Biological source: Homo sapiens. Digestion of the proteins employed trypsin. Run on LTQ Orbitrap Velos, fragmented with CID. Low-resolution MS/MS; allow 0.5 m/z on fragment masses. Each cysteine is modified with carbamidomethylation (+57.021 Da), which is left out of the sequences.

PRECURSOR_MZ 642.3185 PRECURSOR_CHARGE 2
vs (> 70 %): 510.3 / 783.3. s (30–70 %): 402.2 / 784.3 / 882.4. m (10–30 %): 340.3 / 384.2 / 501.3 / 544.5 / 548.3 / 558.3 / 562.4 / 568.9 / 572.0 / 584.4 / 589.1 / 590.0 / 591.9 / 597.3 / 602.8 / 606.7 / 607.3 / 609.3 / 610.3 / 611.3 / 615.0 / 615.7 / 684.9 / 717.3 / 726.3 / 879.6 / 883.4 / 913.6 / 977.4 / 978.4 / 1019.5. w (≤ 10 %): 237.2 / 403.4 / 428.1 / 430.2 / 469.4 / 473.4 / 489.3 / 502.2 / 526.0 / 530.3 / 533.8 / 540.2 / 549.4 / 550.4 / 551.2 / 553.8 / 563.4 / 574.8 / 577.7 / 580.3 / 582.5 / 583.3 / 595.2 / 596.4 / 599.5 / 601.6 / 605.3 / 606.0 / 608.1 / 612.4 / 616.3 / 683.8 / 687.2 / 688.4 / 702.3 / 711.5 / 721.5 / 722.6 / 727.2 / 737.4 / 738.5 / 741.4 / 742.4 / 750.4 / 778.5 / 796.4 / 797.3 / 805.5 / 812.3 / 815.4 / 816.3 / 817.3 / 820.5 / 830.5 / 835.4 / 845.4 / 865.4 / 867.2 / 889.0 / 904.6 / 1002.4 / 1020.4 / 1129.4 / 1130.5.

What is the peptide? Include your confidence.
TYHVGEQWQK[Label:13C(6)15N(2)] (99%)

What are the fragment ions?
a2 237.2, b3-H2O 384.2, b3 402.2, b3 iso1 403.4, y3 469.4, b4 501.3, b4 iso1 502.2, y8^2 510.3, b5-H2O 540.2, b5 558.3, y4-NH3 580.3, y9^2 591.9, y4 597.3, b6 687.2, y5 726.3, y5 iso1 727.2, y6 783.3, y6 iso1 784.3, b7 815.4, y7-NH3 865.4, y7 882.4, y7 iso1 883.4, y8-NH3 1002.4, y8 1019.5, y8 iso1 1020.4, b9 1129.4, b9 iso1 1130.5